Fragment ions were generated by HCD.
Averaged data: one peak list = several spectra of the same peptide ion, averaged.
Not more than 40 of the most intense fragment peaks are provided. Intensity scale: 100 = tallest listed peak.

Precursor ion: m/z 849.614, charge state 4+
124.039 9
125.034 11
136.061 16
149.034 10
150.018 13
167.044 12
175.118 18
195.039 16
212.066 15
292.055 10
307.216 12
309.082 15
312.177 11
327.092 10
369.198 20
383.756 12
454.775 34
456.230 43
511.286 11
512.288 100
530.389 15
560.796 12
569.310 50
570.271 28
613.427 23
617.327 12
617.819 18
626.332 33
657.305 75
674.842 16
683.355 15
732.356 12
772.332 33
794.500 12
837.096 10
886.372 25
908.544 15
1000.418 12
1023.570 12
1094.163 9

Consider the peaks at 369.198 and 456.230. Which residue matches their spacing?
The gap amounts to 87.032; the matching residue is serine (S) at residue mass 87.032.

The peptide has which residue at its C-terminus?
Residue: arginine (R).

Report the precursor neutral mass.
Subtract 1.00728 from the m/z and multiply the result by 4: 3394.427 Da.

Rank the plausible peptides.
(itraq4)-K(itraq4)ITYNDNNNDNNNDDDNNNNDSNSGHR
Assignment confidence: 99%
Other candidates: none close

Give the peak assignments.
- y1, 175.118
- y2, 312.177
- y3, 369.198
- y4, 456.230
- y5, 570.271
- y6, 657.305
- y7, 772.332
- y8, 886.372
- y9, 1000.418
- b2, 530.389
- b4, 794.500
- b5, 908.544
- b5^2, 454.775
- b6, 1023.570
- b6^2, 512.288
- b7^2, 569.310
- b8^2, 626.332
- b9^2, 683.355
- b3-18, 613.427
- b3-18^2, 307.216
- b7-17^2, 560.796
- b8-18^2, 617.327
- b8-17^2, 617.819
- b9-17^2, 674.842
- b10-17^2, 732.356

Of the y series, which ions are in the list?
y1, y2, y3, y4, y5, y6, y7, y8 and y9.

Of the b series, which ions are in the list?
b2, b4, b5, b6, b7, b8 and b9.

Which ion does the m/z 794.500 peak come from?
m/z 794.500: b4, the first 4 residues (KITY), charge 1+.